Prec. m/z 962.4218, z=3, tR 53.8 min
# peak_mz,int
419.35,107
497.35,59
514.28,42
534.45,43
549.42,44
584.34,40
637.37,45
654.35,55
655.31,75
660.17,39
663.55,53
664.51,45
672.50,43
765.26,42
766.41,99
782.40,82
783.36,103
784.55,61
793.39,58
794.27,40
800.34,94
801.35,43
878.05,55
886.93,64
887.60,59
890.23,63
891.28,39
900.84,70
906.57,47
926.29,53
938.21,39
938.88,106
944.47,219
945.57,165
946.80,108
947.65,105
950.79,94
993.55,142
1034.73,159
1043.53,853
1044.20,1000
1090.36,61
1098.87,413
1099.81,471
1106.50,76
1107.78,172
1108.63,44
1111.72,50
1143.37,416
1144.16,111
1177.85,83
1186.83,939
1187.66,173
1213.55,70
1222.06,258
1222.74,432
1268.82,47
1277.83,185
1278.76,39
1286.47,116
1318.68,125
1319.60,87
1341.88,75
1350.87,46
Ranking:
* ANEQASAQPTDEHTSPDISIEDC[+57.0215]NGAK: 99%
Chemical formula: C115H181N35O50S
Monoisotopic mass: 2884.2417 Da
Precursor mass error: +0.6 ppm
Bonds covered: 16 of 26
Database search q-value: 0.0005
Protein match: Chaotic nuclear migration protein 67 (CNM67, P53865)
Observed mass: 2884.244 Da
Assignments: 1186.83 (y22 2+), 1043.53 (y19 2+), 1143.37 (y21 2+), 1222.06 (y23 2+), 944.47 (y17 2+), 1107.78 (y20 2+), 1034.73 (y19-H2O 2+), 993.55 (y9), 1318.68 (y12), 1286.47 (y24 2+), 938.88 (y26 3+ or b18-NH3 2+), 783.36 (b8-NH3), 800.34 (b8), 1319.60 (y12 iso1), 1177.85 (y22-H2O 2+), 782.40 (b8-H2O), 1106.50 (y10), 655.31 (b7-NH3), 886.93 (y16 2+), 793.39 (y7), 654.35 (b7-H2O), 1111.72 (b21 2+), 906.57 (y8), 1350.87 (y25 2+), 549.42 (y5), 672.50 (b7), 801.35 (b8 iso1), 514.28 (b5), 584.34 (b6-NH3)

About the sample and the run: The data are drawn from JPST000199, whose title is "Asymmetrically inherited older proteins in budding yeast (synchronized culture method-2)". Organism of origin: Saccharomyces cerevisiae. Recorded for this sample: run type: fraction series; material: mother cells; time: one synchronized cell cycle from virgin G1 cells; fraction: 2. Enzymatic digestion was performed using trypsin. Recorded on LTQ Orbitrap. The fragment scans are low resolution (about ±0.5 m/z).